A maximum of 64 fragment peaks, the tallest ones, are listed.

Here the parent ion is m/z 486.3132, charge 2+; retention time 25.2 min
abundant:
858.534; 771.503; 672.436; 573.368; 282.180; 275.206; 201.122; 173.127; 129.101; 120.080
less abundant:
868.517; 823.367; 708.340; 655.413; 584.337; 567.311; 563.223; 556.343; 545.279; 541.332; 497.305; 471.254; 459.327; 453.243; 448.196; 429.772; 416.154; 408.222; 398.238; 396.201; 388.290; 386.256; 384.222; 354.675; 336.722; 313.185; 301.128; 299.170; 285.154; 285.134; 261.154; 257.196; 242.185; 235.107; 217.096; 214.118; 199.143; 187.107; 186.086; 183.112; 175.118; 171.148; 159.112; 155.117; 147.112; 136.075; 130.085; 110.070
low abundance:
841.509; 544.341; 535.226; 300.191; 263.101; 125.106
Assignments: 147.11 y1 +K, 275.21 y2 +K, 388.29 y3 +L, 459.33 y4 +A, 573.37 y5 +N, 672.44 y6 +V, 336.72 y6 2+, 771.50 y7 +V, 386.26 y7 2+, 858.53 y8 +S, 429.77 y8 2+, 201.12 b2 +LS, 300.19 b3 +V, 584.34 b6 +VNA, 129.10 y1-H2O, 130.09 y1-NH3, 257.20 y2-H2O, 556.34 y5-NH3, 655.41 y6-NH3, 841.51 y8-NH3, 183.11 b2-H2O, 282.18 b3-H2O, 567.31 b6-NH3, 173.13 a2, 159.11 int(SV-CO), 171.15 int(VV-CO), 186.09 int(NA), 187.11 int(SV), 199.14 int(VV), 214.12 int(VN), 242.19 int(LK), 285.15 int(VNA), 299.17 int(NAL), 313.19 int(VVN), 384.22 int(VVNA), 398.24 int(VNAL)
Leading candidate: LSVVNALKK
Estimated confidence: high, 99%
Close rivals: none
Mass error: -5.8 ppm | Intensity explained: 75% | Bonds covered: 8 of 8 | Source protein: ATPase, P-type (Transporting), HAD superfamily, subfamily IC (Fjoh_4474, A5FBE4) | Residues: 555-563 | Taxon: Flavobacterium johnsoniae | Measured neutral mass: 970.612 Da

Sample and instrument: The analysed material came from Flavobacterium johnsoniae UW101. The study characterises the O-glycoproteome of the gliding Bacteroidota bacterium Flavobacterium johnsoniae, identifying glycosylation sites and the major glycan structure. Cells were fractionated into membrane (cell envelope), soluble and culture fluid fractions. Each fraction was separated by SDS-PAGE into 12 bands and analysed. The protease used was trypsin. Instrument of acquisition: Orbitrap Fusion Lumos.